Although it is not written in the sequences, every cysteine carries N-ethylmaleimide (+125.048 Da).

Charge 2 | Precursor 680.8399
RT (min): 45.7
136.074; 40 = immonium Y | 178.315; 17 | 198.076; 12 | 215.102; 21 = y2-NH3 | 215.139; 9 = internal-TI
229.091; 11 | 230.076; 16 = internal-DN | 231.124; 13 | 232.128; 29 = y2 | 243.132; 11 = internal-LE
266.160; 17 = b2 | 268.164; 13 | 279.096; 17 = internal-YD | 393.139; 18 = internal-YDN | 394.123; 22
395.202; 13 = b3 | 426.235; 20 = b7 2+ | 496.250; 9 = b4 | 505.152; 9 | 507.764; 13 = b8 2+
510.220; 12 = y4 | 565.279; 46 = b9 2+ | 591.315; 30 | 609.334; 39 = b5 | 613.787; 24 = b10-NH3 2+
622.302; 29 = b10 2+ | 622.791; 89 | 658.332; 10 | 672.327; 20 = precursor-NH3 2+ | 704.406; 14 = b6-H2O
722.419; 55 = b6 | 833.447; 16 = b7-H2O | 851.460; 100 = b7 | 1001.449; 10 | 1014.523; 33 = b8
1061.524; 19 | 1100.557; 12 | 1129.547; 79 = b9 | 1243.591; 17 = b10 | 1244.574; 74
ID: KHETILEYDNV (confidence 0.50) / KHETIIEYDNV (confidence 0.50)
Measured neutral mass: 1359.665 Da

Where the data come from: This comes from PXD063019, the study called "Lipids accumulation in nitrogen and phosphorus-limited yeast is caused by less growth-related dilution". Species listed for the study: Yarrowia lipolytica and Rhodotorula toruloides. Conditions of this sample: strain: IFO0880; material: cells; method: label-free data-dependent acquisition, Orbitrap Fusion Lumos. The sample was digested using trypsin. The experiment used HCD for fragmentation.